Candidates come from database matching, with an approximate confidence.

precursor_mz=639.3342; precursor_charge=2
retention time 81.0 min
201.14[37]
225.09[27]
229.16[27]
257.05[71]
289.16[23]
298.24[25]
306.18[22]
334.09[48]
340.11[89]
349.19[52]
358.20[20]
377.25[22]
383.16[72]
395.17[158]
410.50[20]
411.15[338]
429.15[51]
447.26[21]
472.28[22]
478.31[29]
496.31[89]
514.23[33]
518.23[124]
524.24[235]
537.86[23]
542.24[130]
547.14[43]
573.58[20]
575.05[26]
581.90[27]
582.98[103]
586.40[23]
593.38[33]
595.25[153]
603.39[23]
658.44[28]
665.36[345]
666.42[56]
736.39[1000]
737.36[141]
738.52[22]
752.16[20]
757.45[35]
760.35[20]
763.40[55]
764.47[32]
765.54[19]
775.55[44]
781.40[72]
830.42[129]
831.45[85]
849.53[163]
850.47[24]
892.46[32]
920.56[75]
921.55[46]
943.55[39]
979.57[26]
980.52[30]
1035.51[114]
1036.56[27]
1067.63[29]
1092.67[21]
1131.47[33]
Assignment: ELDAIAFEEIK (firm)
Calculated mass: 1276.6551 Da | Precursor mass error: -1.0 ppm | Bonds covered: 7 of 10 | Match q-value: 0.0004 | Protein: Methionine aminopeptidase (map, Q601J3) | Species: Mesomycoplasma hyopneumoniae | Observed mass: 1276.654 Da
Assignments: 225.09 is b2-H2O, 340.11 is b3-H2O, 358.20 is b3, 411.15 is b4-H2O, 429.15 is b4, 514.23 is a5, 518.23 is y4, 524.24 is b5-H2O, 542.24 is b5, 595.25 is b6-H2O, 665.36 is y5, 666.42 is y5 M+1, 736.39 is y6, 737.36 is y6 M+1, 760.35 is b7, 849.53 is y7, 850.47 is y7 M+1, 920.56 is y8, 921.55 is y8 M+1, 1035.51 is y9, 1036.56 is y9 M+1, 1131.47 is b10

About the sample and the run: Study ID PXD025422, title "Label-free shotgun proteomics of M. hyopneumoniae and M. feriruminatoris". The study covers Mesomycoplasma hyopneumoniae 232 and Mycoplasma feriruminatoris. Recorded for this sample: strain: 232; material: cells; medium: Hayflick medium without glucose with 0.5% sodium pyruvate; time: 48 h growth. Protein cleavage by trypsin. The mass spectrometer used was LTQ Orbitrap Velos, with CID as the fragmentation method. Fragments were measured at unit resolution, so match them within 0.5 m/z.